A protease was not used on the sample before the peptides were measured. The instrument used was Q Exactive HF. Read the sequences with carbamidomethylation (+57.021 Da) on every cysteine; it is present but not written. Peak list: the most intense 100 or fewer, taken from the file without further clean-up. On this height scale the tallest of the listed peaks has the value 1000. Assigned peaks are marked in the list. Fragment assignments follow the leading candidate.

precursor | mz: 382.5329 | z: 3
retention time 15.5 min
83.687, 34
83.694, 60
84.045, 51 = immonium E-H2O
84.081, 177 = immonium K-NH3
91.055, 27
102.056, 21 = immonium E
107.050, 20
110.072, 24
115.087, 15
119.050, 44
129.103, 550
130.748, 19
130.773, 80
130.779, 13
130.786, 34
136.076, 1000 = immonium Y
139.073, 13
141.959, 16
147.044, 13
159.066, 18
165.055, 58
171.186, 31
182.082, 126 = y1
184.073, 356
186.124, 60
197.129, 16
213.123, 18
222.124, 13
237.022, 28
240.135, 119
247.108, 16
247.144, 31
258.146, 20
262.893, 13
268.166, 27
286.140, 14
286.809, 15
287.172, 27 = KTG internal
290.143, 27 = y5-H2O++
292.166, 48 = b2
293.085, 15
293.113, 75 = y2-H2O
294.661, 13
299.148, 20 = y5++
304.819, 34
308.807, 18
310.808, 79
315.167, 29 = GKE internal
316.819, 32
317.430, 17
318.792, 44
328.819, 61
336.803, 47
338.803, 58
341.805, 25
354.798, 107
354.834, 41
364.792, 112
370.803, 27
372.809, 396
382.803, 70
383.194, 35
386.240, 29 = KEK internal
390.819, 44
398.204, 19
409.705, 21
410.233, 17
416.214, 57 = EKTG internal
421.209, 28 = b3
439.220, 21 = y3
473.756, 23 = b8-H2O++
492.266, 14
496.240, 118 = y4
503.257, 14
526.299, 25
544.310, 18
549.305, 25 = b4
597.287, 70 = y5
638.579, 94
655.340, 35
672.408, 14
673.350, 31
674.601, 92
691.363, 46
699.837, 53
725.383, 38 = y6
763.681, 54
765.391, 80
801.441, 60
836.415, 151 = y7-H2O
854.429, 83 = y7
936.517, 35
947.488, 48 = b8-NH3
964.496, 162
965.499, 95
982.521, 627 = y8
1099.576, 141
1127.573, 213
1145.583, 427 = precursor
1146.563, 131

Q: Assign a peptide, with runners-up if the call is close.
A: YKEKTGKEY
Certainty: confident